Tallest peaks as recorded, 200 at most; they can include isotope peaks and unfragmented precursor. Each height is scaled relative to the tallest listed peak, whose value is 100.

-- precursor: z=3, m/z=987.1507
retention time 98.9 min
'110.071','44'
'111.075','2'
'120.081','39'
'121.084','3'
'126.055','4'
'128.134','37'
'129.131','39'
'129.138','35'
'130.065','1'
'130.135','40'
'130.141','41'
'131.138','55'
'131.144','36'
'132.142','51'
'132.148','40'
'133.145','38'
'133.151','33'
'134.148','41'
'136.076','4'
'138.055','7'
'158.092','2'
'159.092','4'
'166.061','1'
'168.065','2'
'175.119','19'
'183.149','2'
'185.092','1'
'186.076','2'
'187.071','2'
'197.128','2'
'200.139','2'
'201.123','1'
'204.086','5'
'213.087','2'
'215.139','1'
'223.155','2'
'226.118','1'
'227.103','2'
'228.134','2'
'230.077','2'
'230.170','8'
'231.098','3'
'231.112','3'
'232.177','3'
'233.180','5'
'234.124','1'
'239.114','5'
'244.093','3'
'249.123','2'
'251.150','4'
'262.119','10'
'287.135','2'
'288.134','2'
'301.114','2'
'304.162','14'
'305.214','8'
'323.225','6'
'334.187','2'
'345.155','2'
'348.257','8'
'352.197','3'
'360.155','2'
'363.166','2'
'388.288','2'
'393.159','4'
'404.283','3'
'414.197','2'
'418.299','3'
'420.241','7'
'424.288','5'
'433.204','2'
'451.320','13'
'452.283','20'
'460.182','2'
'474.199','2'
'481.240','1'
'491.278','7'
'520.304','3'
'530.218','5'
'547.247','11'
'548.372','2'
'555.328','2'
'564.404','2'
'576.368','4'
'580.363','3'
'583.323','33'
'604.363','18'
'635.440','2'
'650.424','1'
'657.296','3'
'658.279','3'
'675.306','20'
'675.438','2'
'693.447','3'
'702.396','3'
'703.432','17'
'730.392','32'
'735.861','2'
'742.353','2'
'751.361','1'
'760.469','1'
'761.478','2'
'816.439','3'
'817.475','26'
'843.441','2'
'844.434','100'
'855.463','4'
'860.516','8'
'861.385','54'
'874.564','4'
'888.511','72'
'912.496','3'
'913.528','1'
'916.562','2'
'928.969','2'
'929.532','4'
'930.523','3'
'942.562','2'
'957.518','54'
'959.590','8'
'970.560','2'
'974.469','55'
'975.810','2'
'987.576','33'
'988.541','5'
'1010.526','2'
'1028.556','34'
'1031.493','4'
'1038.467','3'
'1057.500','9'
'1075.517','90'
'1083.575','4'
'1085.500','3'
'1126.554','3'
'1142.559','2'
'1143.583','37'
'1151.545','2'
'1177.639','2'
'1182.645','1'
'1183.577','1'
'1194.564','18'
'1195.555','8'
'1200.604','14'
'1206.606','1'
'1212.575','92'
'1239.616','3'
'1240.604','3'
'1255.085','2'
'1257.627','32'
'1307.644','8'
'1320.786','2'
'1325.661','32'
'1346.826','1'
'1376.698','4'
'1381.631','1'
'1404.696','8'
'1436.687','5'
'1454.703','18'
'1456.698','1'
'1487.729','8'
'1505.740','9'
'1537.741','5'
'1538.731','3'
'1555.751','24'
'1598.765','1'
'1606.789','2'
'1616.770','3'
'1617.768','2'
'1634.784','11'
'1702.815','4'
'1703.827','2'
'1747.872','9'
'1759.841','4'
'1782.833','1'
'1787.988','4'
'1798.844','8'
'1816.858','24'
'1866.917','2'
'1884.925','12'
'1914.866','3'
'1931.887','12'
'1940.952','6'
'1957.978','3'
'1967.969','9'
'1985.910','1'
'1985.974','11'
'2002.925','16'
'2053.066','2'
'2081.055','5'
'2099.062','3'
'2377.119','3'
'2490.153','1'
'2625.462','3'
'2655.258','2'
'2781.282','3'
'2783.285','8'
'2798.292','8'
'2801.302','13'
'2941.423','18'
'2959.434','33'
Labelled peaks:
175.119,y1
304.162,y2
433.204,y3
547.247,y4
675.306,y5
861.385,y6
974.469,y7
1075.517,y8
1212.575,y9
1325.661,y10
1454.703,y11
1555.751,y12
1702.815,y13
1759.841,y14
1816.858,y15
1931.887,y16
2002.925,y17
2377.119,y20
452.283,b1
583.323,b2
730.392,b3
844.434,b4
957.518,b5
1028.556,b6
1143.583,b7
1200.604,b8
1257.627,b9
1404.696,b10
1505.740,b11
1634.784,b12
1747.872,b13
1884.925,b14
1985.974,b15
2099.062,b16
158.092,y1-NH3
287.135,y2-NH3
530.218,y4-NH3
657.296,y5-H2O
658.279,y5-NH3
1057.500,y8-H2O
1194.564,y9-H2O
1307.644,y10-H2O
1436.687,y11-H2O
1537.741,y12-H2O
1798.844,y15-H2O
1914.866,y16-NH3
1985.910,y17-NH3
2490.153,y21-H2O
1126.554,b7-NH3
1183.577,b8-NH3
1239.616,b9-H2O
1240.604,b9-NH3
1487.729,b11-H2O
1616.770,b12-H2O
1866.917,b14-H2O
1967.969,b15-H2O
2081.055,b16-H2O
424.288,a1
555.328,a2
702.396,a3
816.439,a4
1376.698,a10
1606.789,a12
1957.978,a15
2959.434,precursor
187.071,AD internal
197.128,TL-H2O internal
200.139,NI-CO internal
213.087,TE-H2O internal
215.139,TL internal
223.155,LH-CO internal
228.134,NI internal
230.077,DGG internal
231.098,TE internal
231.112,FT-H2O internal
234.124,FN-CO internal
239.114,HT internal
244.093,NE internal
249.123,FT internal
251.150,LH internal
262.119,FN internal
301.114,ADGG internal
334.187,LHT-H2O internal
352.197,LHT internal
363.166,GGFT internal
393.159,MFN internal
414.197,NIAD internal
481.240,TELH internal
110.071,imm(H)
120.081,imm(F)
159.092,imm(W)
305.214,intact tag
128.134,reporter
129.131,reporter
129.138,reporter
130.135,reporter
130.141,reporter
131.138,reporter
131.144,reporter
132.142,reporter
132.148,reporter
133.145,reporter
133.151,reporter
134.148,reporter
111.075,imm(H) isotope
121.084,imm(F) isotope
1538.731,y12-H2O isotope
1617.768,b12-H2O isotope
1703.827,y13 isotope
Possible sequences:
1. [TMTpro]-FMFNIADGGFTELHTLWQNEER	0.99
Monoisotopic mass: 2958.4295 Da
Error: +0.3 ppm
Bonds covered: 21 of 21
Neutral mass: 2958.430 Da
Residues the ladder does not order: none

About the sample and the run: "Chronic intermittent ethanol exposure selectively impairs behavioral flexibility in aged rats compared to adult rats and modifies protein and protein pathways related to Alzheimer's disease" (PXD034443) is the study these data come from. The sample derives from Rattus norvegicus. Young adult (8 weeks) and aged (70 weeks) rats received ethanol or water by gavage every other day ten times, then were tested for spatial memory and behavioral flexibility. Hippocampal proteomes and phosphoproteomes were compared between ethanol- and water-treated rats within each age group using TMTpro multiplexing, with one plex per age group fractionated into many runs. Recorded for this sample: material: hippocampus; time: aged (70 weeks old at start); tmt mix: ethanol gavage and water gavage rats; fraction: 11. Proteolysis was carried out with trypsin. Instrument of acquisition: Q Exactive HF.